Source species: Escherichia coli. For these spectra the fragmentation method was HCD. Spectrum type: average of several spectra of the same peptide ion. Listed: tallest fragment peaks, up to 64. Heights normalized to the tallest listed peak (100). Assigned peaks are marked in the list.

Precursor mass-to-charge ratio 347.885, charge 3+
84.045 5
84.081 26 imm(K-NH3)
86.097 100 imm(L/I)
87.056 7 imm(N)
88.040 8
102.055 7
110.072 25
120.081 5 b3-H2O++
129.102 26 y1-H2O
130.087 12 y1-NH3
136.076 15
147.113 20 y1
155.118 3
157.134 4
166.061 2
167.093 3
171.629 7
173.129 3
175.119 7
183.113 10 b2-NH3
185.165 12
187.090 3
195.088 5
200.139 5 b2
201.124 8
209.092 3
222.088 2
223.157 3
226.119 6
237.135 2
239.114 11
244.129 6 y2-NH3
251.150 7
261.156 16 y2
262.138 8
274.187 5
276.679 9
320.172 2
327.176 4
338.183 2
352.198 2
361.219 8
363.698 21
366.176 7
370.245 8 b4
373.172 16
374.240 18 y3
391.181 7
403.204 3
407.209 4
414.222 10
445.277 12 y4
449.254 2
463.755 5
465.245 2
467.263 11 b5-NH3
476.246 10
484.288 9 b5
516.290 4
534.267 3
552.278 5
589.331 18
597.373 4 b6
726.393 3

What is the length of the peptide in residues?
10 residues.

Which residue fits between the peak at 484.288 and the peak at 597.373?
Peak-to-peak difference 113.085; matches leucine or isoleucine (L/I), residue mass 113.084.

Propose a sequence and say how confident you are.
KAGINLALNK
Certainty: 0.99
Lower-ranked matches: none found

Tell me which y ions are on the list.
y1, y2, y3 and y4.

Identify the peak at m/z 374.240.
The annotation at m/z 374.240 is y3, which stands for the last 3 residues (LNK), charge 1+.